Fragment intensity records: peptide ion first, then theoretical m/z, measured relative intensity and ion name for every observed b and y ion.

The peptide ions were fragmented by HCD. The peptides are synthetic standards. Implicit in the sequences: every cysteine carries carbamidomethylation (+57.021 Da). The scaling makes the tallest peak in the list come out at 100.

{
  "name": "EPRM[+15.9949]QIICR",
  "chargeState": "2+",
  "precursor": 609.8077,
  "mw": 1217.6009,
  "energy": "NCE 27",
  "MZ": [175.119, 448.234, 496.760, 545.286],
  "RelativeIntensity": [2.0, 1.0, 2.0, 100.0],
  "annotation": ["y1", "y3", "y7^2+", "y8^2+"]
}

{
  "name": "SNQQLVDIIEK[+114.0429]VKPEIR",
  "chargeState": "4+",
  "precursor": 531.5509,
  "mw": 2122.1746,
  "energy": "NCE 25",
  "MZ": [202.082, 288.203, 330.141, 409.247, 446.942, 458.199, 485.284, 492.303, 514.298, 518.307, 556.001, 556.825, 571.283, 598.688, 613.367, 641.374, 642.393, 669.909, 727.422, 741.462, 776.956, 785.379, 833.499, 898.463],
  "RelativeIntensity": [5.0, 4.0, 2.0, 6.0, 5.0, 14.0, 6.0, 5.0, 11.0, 5.0, 2.0, 33.0, 36.0, 2.0, 58.0, 5.0, 2.0, 20.0, 100.0, 1.0, 14.0, 11.0, 2.0, 4.0],
  "annotation": ["b2", "y2", "b3", "y9^3+", "y10^3+", "b4", "y11^3+", "y7^2+", "y4", "y12^3+", "y13^3+", "y8^2+", "b5", "y14^3+", "y9^2+", "y15^3+", "y5", "y10^2+", "y11^2+", "y6", "y12^2+", "b7", "y13^2+", "b8"]
}

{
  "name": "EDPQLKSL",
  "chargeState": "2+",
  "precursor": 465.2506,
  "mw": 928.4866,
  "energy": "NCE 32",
  "MZ": [132.102, 219.134, 245.077, 343.216, 347.229, 460.313, 470.188, 588.372, 685.424],
  "RelativeIntensity": [9.0, 13.0, 12.0, 100.0, 31.0, 21.0, 3.0, 13.0, 35.0],
  "annotation": ["y1", "y2", "b2", "y6^2+", "y3", "y4", "b4", "y5", "y6"]
}

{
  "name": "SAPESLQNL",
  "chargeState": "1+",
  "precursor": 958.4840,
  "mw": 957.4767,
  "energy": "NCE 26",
  "MZ": [246.145, 374.203, 385.172, 472.204, 487.287, 574.320, 585.288, 713.346, 800.415, 827.389],
  "RelativeIntensity": [2.0, 16.0, 4.0, 4.0, 5.0, 7.0, 13.0, 16.0, 100.0, 11.0],
  "annotation": ["y2", "y3", "b4", "b5", "y4", "y5", "b6", "b7", "y7", "b8"]
}

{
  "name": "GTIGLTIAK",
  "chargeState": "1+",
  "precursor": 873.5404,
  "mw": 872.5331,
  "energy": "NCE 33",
  "MZ": [147.113, 159.076, 218.150, 272.160, 329.182, 331.234, 432.282, 442.266, 543.314, 545.366, 602.387, 656.398, 715.471, 727.435],
  "RelativeIntensity": [22.5, 4.2, 62.0, 50.7, 69.0, 54.9, 100.0, 22.5, 45.1, 18.3, 53.5, 8.5, 19.7, 7.0],
  "annotation": ["y1", "b2", "y2", "b3", "b4", "y3", "y4", "b5", "b6", "y5", "y6", "b7", "y7", "b8"]
}

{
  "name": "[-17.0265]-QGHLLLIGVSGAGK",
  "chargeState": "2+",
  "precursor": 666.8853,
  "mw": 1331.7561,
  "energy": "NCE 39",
  "MZ": [147.113, 204.134, 275.171, 306.120, 332.193, 419.204, 518.293, 532.288, 575.315, 645.372, 688.399, 758.456, 801.483, 815.477, 914.567, 1027.651],
  "RelativeIntensity": [6.0, 21.0, 9.0, 100.0, 17.0, 70.0, 5.0, 36.0, 22.0, 13.0, 12.0, 2.0, 9.0, 3.0, 6.0, 1.0],
  "annotation": ["y1", "y2", "y3", "b3", "y4", "b4", "y6", "b5", "y7", "b6", "y8", "b7", "y9", "b8", "y10", "y11"]
}

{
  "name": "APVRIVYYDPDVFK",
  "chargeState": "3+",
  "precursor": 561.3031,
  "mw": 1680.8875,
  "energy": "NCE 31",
  "MZ": [147.113, 169.097, 212.637, 269.179, 294.181, 303.168, 318.713, 360.682, 393.250, 400.245, 424.267, 508.277, 523.745, 537.351, 539.290, 605.329, 636.419, 707.872, 720.356, 757.406, 799.482, 805.932, 883.420, 962.546, 1046.483, 1077.573],
  "RelativeIntensity": [8.0, 6.0, 3.0, 3.0, 20.0, 23.0, 10.0, 3.0, 13.0, 4.0, 8.0, 7.0, 1.0, 18.0, 2.0, 100.0, 42.0, 3.0, 24.0, 15.0, 29.0, 16.0, 20.0, 3.0, 11.0, 6.0],
  "annotation": ["y1", "b2", "b4^2+", "b5^2+", "y2", "y5^2+", "b6^2+", "y6^2+", "y3", "b7^2+", "b4", "y4", "y8^2+", "b5", "b9^2+", "y5", "b6", "y11^2+", "y6", "y12^2+", "b7", "y13^2+", "y7", "b8", "y8", "b9"]
}

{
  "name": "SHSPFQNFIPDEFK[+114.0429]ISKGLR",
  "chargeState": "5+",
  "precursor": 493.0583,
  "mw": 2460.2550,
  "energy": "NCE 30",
  "MZ": [175.119, 225.098, 278.629, 280.679, 312.130, 342.659, 345.224, 409.183, 468.593, 473.214, 473.319, 506.288, 531.825, 556.251, 560.352, 596.346, 653.859, 673.436, 684.310, 702.386, 758.928, 798.353, 915.573, 945.421, 1062.642, 1306.711],
  "RelativeIntensity": [4.0, 10.0, 2.0, 1.0, 12.0, 1.0, 6.0, 8.0, 40.0, 2.0, 3.0, 3.0, 9.0, 16.0, 11.0, 10.0, 19.0, 10.0, 3.0, 100.0, 8.0, 5.0, 3.0, 2.0, 3.0, 1.0],
  "annotation": ["y1", "b2", "b5^2+", "y5^2+", "b3", "b6^2+", "y3", "b4", "y11^3+", "b8^2+", "y4", "y12^3+", "y8^2+", "b5", "y5", "y9^2+", "y10^2+", "y6", "b6", "y11^2+", "y12^2+", "b7", "y7", "b8", "y8", "y10"]
}

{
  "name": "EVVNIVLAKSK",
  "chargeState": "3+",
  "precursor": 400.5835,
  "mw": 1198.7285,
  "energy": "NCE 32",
  "MZ": [147.113, 217.142, 229.118, 234.145, 273.684, 323.218, 362.240, 379.760, 433.277, 436.782, 442.230, 486.316, 527.319, 546.361, 555.314, 645.429, 654.382, 758.513, 872.556],
  "RelativeIntensity": [11.1, 1.0, 11.1, 23.2, 5.1, 6.1, 20.2, 4.0, 43.4, 9.1, 9.1, 2.0, 2.0, 100.0, 5.1, 85.8, 1.0, 19.2, 8.1],
  "annotation": ["y1", "y4^2+", "b2", "y2", "y5^2+", "y6^2+", "y3", "y7^2+", "y4", "y8^2+", "b4", "y9^2+", "b10^2+", "y5", "b5", "y6", "b6", "y7", "y8"]
}

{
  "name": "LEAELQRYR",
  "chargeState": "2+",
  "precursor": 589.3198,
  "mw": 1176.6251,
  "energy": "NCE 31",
  "MZ": [175.119, 243.134, 368.217, 468.257, 532.778],
  "RelativeIntensity": [25.0, 37.5, 25.0, 100.0, 12.5],
  "annotation": ["y1", "b2", "y5^2+", "y7^2+", "y8^2+"]
}

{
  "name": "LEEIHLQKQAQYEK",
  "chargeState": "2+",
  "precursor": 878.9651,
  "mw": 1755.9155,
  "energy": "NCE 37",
  "MZ": [147.113, 243.134, 276.155, 372.177, 439.219, 485.261, 567.277, 568.309, 622.320, 638.314, 735.404, 863.462, 894.468, 1022.527, 1135.611, 1272.670],
  "RelativeIntensity": [26.0, 100.0, 17.0, 72.0, 31.0, 10.0, 16.0, 9.0, 49.0, 26.0, 22.0, 28.0, 21.0, 17.0, 12.0, 17.0],
  "annotation": ["y1", "b2", "y2", "b3", "y3", "b4", "y4", "y9^2+", "b5", "y5", "b6", "b7", "y7", "y8", "y9", "y10"]
}

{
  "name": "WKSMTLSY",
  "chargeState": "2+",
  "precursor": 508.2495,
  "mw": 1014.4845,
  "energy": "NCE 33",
  "MZ": [182.081, 269.113, 315.182, 382.197, 402.214, 533.254, 634.302, 747.386, 829.412, 834.418],
  "RelativeIntensity": [100.0, 76.0, 7.0, 2.0, 6.0, 3.0, 8.0, 11.0, 7.0, 7.0],
  "annotation": ["y1", "y2", "b2", "y3", "b3", "b4", "b5", "b6", "y7", "b7"]
}

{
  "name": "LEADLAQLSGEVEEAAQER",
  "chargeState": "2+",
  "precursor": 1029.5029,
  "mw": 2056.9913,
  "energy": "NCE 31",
  "MZ": [175.119, 243.134, 304.162, 314.171, 429.198, 432.220, 503.257, 542.282, 574.294, 613.319, 703.337, 741.378, 832.380, 854.462, 931.448, 941.494, 1060.491, 1117.512, 1204.544, 1317.628, 1445.687, 1516.724],
  "RelativeIntensity": [10.0, 20.0, 8.0, 8.0, 27.0, 12.0, 15.0, 12.0, 17.0, 16.0, 14.0, 18.0, 22.0, 10.0, 24.0, 2.0, 10.0, 44.0, 100.0, 48.0, 24.0, 21.0],
  "annotation": ["y1", "b2", "y2", "b3", "b4", "y3", "y4", "b5", "y5", "b6", "y6", "b7", "y7", "b8", "y8", "b9", "y9", "y10", "y11", "y12", "y13", "y14"]
}